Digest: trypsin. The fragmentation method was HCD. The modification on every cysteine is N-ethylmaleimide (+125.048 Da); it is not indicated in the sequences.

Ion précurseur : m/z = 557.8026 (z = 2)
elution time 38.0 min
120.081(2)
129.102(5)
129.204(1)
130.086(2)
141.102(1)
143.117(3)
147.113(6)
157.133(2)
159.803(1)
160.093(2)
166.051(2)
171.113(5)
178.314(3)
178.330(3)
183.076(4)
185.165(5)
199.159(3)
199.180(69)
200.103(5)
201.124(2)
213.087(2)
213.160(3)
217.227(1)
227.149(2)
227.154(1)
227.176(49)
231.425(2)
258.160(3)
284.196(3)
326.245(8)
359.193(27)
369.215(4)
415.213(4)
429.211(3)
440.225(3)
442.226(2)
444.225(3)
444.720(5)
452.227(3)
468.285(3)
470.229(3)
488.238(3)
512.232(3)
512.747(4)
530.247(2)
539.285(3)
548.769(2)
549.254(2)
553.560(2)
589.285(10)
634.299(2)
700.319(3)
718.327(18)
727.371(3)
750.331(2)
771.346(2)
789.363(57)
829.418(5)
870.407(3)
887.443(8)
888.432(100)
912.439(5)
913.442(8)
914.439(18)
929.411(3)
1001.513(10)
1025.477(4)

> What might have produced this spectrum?
LLVAETEPN(+0.98)K
Confidence: 0.98

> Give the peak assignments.
y1 +K: 147.11
y3 +PN(+0.98): 359.19
y4 +E: 488.24
y5 +T: 589.29
y6 +E: 718.33
y7 +A: 789.36
y8 +V: 888.43
y8++: 444.72
y9 +L: 1001.51
b2 +LL: 227.18
b3 +V: 326.25
y1-H2O: 129.10
y1-NH3: 130.09
y4-H2O: 470.23
y6-H2O: 700.32
y7-H2O: 771.35
a2: 199.18
VA-CO internal: 143.12
VA internal: 171.11
LV-CO internal: 185.17
PN(+0.98) internal: 213.09
LV internal: 213.16
LVA internal: 284.20

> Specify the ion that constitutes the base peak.
Assignment for m/z 888.432: y8, i.e. the last 8 residues (VAETEPNK), charge 1+.

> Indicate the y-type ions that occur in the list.
y1, y3, y4, y5, y6, y7, y8 and y9.

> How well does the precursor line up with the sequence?
m/z (calc) = 557.8032; error = -1.0 ppm.

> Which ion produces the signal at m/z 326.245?
The annotation at m/z 326.245 is b3, which stands for the first 3 residues (LLV), charge 1+.